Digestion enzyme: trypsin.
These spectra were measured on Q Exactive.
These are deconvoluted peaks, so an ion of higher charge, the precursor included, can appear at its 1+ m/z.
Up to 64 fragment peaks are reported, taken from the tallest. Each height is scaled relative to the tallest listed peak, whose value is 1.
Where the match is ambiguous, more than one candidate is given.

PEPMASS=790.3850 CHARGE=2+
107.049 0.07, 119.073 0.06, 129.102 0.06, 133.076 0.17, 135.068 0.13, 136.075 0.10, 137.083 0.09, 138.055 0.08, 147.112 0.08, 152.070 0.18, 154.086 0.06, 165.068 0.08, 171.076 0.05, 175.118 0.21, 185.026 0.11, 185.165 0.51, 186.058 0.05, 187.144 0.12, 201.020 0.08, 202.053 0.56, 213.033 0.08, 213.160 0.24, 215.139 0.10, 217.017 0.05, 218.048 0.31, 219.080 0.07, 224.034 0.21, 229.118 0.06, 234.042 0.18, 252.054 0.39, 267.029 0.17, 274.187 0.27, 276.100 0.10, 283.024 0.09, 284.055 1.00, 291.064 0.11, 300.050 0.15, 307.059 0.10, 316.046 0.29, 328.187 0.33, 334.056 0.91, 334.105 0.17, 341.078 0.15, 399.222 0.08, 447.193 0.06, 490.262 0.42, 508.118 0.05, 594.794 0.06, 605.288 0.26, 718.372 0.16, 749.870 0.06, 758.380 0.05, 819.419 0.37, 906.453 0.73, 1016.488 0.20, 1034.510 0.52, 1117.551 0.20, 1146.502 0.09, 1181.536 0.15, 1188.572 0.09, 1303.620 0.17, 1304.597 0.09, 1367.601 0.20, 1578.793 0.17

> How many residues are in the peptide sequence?
The peptide has 14 residues.

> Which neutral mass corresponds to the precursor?
The value is 1578.755 Da, the product of (m/z − 1.00728) and 2.

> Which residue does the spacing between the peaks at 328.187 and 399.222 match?
Gap of 71.035 observed, consistent with residue mass 71.037 for alanine (A).

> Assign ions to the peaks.
y1 175.118, a2 185.165, b2 213.160, y2 274.187, b3 328.187, int. DAM[Oxidation] 334.105, b4 399.222, int. LDAM[Oxidation] 447.193, y4 490.262, y5 605.288, y6 718.372, precursor-CH4SO++ 758.380, y7 819.419, y8 906.453, y9 1034.510, y10-CH4SO 1117.551, y10 1181.536, y12 1367.601

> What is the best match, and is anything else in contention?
{"VLDAM[Oxidation]QSTLDSEVR": "99%"}

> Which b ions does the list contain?
b2, b3 and b4.

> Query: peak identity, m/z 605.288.
The peak at m/z 605.288 is the ion y5, which here means the last 5 residues (DSEVR), charge 1+.

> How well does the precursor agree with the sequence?
From the calculated m/z, 790.3852, an error of -0.3 ppm follows.